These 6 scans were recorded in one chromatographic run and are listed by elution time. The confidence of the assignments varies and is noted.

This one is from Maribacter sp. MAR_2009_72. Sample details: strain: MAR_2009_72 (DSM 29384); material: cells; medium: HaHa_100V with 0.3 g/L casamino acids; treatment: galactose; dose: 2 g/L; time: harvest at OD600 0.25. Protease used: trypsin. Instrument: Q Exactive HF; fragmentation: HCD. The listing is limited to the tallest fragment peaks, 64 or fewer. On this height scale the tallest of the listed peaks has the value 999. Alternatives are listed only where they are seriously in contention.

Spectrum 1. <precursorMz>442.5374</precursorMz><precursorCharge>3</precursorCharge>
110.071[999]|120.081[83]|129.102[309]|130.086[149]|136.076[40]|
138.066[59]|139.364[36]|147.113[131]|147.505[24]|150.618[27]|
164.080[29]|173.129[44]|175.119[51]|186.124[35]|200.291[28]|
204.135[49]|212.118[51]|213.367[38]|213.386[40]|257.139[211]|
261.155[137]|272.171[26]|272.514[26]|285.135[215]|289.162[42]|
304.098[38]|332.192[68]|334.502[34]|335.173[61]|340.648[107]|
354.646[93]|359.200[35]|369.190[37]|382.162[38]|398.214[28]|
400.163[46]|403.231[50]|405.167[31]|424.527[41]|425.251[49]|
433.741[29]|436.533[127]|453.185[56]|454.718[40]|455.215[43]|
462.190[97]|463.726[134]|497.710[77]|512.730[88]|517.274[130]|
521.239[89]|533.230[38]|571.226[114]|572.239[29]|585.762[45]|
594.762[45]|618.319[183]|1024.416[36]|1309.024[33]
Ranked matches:
1. HFN[Deamidated]GGGHTNAAGGK (confidence 99%)
Marked peaks: y1+ at 147.113; y2+ at 204.135; y3+ at 261.155; y4+ at 332.192; y5+ at 403.231; y6+ at 517.274; y7+ at 618.319; y11++ at 463.726; y12++ at 521.239; b2+ at 285.135; b3+ at 400.163; b6+ at 571.226; b7++ at 354.646; b8++ at 405.167; b9++ at 462.190; b10++ at 497.710; b11++ at 533.230; y1-H2O+ at 129.102; y1-NH3+ at 130.086; y2-H2O+ at 186.124; y8-H2O++ at 369.190; y11-H2O++ at 454.718; y11-NH3++ at 455.215; y12-NH3++ at 512.730; y13-H2O++ at 585.762; b9-H2O++ at 453.185; a2+ at 257.139; precursor-H2O+++ at 436.533; imm(H) at 110.071; imm(F) at 120.081

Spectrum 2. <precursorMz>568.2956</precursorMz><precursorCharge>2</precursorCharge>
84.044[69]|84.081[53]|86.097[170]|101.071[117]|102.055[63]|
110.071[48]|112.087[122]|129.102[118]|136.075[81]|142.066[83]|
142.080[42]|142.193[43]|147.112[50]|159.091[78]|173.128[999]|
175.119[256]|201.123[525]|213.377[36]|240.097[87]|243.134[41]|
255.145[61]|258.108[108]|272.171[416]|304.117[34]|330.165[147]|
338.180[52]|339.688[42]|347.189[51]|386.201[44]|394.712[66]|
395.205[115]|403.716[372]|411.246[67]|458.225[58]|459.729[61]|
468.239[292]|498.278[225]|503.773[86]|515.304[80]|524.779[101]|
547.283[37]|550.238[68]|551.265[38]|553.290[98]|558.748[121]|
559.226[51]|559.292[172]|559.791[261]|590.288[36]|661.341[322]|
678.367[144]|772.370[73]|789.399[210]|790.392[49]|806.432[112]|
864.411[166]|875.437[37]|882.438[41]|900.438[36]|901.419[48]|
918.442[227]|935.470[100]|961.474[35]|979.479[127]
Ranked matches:
1. SLEQYSRPR (confidence 99%)
Marked peaks: y1+ at 175.119; y2+ at 272.171; y4+ at 515.304; y5+ at 678.367; y5++ at 339.688; y6+ at 806.432; y6++ at 403.716; y7+ at 935.470; y7++ at 468.239; y8++ at 524.779; b2+ at 201.123; b3+ at 330.165; b4+ at 458.225; b7+ at 864.411; b8+ at 961.474; y2-NH3+ at 255.145; y3-NH3+ at 411.246; y4-NH3+ at 498.278; y5-NH3+ at 661.341; y6-NH3+ at 789.399; y6-H2O++ at 394.712; y6-NH3++ at 395.205; y7-NH3+ at 918.442; y7-NH3++ at 459.729; a2+ at 173.128; precursor-H2O++ at 559.292; int(EQ-H2O) at 240.097; int(LE) at 243.134; int(EQ) at 258.108; imm(E-H2O) at 84.044; imm(L/I) at 86.097; imm(Q) at 101.071; imm(E) at 102.055; imm(R-NH3) at 112.087; imm(Y) at 136.075

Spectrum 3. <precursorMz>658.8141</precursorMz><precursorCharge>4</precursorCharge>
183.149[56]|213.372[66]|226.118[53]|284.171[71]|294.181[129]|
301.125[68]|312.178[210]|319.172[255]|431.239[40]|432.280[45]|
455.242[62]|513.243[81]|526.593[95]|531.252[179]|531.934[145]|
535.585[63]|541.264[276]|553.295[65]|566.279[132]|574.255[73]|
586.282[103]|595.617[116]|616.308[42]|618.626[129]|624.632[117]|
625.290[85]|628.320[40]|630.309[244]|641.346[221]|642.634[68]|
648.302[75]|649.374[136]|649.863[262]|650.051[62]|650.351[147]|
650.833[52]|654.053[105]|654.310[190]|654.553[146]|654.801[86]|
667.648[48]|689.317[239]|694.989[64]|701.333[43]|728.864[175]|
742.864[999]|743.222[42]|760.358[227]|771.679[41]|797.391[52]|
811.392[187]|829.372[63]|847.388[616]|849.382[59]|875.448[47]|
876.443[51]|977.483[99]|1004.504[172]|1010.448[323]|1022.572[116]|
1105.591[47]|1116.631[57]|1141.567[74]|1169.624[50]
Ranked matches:
1. RVEAFREQDGAPQHYSAGTPDGSR at M+1 (confidence 90%)
Marked peaks: y3+ at 319.172; y5+ at 531.252; y7+ at 689.317; y8+ at 760.358; y9+ at 847.388; y10+ at 1010.448; y11++ at 574.255; b9++ at 566.279; b11++ at 630.309; b13++ at 742.864; b14++ at 811.392; b14+++ at 541.264; b15+++ at 595.617; b16+++ at 624.632; b17+++ at 648.302; b21+++ at 771.679; y5-H2O+ at 513.243; y9-H2O+ at 829.372; b10-NH3++ at 586.282; precursor-H2O++++ at 654.053; precursor-NH3++++ at 654.310; int(PQ) at 226.118

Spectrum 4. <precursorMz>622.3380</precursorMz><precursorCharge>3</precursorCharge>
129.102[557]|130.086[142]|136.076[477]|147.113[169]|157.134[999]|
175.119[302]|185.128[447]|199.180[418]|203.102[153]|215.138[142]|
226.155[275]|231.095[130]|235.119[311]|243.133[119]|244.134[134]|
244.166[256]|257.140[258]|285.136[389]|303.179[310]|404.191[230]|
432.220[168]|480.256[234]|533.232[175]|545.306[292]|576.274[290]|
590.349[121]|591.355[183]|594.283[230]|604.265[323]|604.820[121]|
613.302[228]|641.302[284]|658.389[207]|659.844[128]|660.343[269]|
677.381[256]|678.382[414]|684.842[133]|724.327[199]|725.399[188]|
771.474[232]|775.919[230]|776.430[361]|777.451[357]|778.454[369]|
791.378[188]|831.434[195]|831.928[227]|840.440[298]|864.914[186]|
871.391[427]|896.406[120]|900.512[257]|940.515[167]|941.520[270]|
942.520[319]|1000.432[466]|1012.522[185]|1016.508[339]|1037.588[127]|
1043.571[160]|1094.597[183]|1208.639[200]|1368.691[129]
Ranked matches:
1. ALETLQNGHELLLEQR at M+1 (confidence 99%)
Marked peaks: y1+ at 175.119; y2+ at 303.179; y3+ at 432.220; y4+ at 545.306; y5+ at 658.389; y6+ at 771.474; y7+ at 900.512; y9+ at 1094.597; y10+ at 1208.639; y10++ at 604.820; y12++ at 725.399; y13++ at 775.919; y14++ at 840.440; b2+ at 185.128; y11-H2O++ at 659.844; y14-H2O++ at 831.434; y14-NH3++ at 831.928; a2+ at 157.134; y11-H2O++ iso1 at 660.343

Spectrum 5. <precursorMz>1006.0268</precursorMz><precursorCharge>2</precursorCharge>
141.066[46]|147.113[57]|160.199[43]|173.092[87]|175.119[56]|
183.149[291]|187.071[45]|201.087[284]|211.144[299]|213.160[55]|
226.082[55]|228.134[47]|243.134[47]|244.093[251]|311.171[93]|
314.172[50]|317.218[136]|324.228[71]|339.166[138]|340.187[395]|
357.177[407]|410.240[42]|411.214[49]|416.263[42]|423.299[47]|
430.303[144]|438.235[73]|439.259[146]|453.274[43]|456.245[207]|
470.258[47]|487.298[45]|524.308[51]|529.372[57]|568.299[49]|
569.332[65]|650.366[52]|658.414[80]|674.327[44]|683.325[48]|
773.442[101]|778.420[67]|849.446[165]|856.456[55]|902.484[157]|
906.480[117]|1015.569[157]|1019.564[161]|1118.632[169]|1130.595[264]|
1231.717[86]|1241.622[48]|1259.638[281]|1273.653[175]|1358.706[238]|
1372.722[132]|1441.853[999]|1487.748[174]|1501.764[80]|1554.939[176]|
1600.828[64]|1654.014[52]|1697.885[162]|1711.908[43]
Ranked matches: unassigned

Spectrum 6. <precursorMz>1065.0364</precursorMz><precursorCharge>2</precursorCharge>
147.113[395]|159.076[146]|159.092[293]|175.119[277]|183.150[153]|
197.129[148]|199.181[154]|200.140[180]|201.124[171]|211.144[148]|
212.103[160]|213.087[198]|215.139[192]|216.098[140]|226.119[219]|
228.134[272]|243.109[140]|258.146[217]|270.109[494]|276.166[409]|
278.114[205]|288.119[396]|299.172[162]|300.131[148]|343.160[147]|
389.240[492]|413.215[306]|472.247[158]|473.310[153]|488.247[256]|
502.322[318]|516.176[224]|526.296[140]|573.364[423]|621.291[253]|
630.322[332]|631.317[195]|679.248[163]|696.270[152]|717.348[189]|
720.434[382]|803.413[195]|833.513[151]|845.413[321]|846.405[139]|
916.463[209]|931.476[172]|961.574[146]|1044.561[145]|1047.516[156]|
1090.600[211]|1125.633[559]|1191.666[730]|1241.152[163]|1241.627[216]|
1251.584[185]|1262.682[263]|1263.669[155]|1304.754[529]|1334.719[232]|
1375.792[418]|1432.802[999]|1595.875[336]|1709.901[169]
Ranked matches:
1. GTEMNYGALTEQLFAILEK at M+1 (confidence 99%)
Marked peaks: y1+ at 147.113; y3+ at 389.240; y4+ at 502.322; y5+ at 573.364; y6+ at 720.434; y7+ at 833.513; y8+ at 961.574; y9+ at 1090.600; y10+ at 1191.666; y11+ at 1304.754; y12+ at 1375.792; y13+ at 1432.802; y14+ at 1595.875; y15+ at 1709.901; b2+ at 159.076; b3+ at 288.119; b6+ at 696.270; y2-H2O+ at 258.146; b3-H2O+ at 270.109; b5-NH3+ at 516.176; b6-NH3+ at 679.248; int(LT-H2O) at 197.129; int(LT) at 215.139; int(NY) at 278.114